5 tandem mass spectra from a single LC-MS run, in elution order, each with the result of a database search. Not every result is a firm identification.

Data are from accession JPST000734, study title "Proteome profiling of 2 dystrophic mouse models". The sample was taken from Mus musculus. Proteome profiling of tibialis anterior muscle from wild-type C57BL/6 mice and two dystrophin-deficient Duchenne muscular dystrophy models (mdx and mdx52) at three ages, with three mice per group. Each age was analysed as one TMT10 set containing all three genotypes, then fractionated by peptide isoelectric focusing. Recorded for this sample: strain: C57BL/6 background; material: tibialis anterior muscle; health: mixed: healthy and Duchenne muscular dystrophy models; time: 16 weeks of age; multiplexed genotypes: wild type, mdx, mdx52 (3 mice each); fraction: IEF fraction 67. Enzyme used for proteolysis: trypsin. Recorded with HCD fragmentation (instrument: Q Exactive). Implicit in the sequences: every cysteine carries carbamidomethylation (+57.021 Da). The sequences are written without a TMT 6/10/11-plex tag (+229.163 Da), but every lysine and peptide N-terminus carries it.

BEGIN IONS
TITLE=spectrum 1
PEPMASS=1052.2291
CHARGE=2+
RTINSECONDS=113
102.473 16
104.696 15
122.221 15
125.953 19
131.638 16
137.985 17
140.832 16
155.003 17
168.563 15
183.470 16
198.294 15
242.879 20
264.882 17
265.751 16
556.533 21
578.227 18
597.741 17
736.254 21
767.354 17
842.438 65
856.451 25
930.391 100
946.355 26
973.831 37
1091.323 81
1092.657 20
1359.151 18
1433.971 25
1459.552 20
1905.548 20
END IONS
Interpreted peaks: none
Shortlist: unknown

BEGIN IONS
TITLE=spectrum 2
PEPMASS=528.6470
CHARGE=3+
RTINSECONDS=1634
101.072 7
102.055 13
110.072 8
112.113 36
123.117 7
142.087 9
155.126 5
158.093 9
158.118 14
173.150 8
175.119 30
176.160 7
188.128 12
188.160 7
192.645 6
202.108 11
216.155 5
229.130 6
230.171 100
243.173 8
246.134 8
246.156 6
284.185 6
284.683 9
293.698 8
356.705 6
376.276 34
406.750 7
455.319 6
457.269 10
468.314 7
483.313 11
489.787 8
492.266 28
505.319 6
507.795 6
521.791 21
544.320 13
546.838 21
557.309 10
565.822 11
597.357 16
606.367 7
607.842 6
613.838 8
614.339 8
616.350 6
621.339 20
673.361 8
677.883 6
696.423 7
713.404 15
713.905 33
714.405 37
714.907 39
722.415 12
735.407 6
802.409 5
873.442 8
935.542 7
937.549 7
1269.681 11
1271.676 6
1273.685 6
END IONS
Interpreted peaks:
102.055,immonium E
230.171,cleaved tag
376.276,y1
489.787,b4++
492.266,b2
505.319,y2
546.838,y5++
606.367,y3
735.407,y4
Shortlist:
1) FDKETEK	90%

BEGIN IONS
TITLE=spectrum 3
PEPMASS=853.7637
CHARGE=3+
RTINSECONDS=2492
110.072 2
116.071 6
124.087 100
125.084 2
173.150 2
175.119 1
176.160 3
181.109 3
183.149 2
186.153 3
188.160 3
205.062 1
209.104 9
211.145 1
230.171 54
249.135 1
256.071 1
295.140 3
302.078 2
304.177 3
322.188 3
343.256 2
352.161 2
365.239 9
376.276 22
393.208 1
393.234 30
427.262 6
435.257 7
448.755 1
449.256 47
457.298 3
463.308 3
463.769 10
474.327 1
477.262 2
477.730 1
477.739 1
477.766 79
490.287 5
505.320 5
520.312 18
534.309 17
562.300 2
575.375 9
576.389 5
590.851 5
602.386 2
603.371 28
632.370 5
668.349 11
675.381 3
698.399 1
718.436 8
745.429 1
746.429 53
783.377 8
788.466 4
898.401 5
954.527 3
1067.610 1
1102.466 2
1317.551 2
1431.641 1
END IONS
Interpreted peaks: none
Shortlist: unassigned

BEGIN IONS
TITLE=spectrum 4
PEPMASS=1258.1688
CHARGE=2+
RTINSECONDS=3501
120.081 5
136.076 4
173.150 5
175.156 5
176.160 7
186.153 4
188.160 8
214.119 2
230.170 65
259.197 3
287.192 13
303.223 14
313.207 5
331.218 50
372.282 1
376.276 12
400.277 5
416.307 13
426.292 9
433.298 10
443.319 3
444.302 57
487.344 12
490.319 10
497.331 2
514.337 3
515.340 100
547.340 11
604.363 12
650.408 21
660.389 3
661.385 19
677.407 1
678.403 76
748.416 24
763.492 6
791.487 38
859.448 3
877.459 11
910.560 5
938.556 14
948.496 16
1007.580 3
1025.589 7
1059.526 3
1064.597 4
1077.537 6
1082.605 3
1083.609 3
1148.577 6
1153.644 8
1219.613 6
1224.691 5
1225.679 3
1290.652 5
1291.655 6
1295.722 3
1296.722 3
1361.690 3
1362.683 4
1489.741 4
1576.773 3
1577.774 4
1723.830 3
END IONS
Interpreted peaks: none
Shortlist: no peptide assigned

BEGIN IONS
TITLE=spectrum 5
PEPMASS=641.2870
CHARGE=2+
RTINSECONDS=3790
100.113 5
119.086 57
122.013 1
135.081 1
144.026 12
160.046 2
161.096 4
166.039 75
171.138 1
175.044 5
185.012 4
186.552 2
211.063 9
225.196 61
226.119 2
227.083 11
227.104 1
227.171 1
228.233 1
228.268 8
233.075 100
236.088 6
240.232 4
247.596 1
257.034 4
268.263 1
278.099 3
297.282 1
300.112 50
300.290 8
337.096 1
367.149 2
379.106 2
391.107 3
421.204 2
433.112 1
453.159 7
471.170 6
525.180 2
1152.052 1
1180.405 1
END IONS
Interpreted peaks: none
Shortlist: no confident match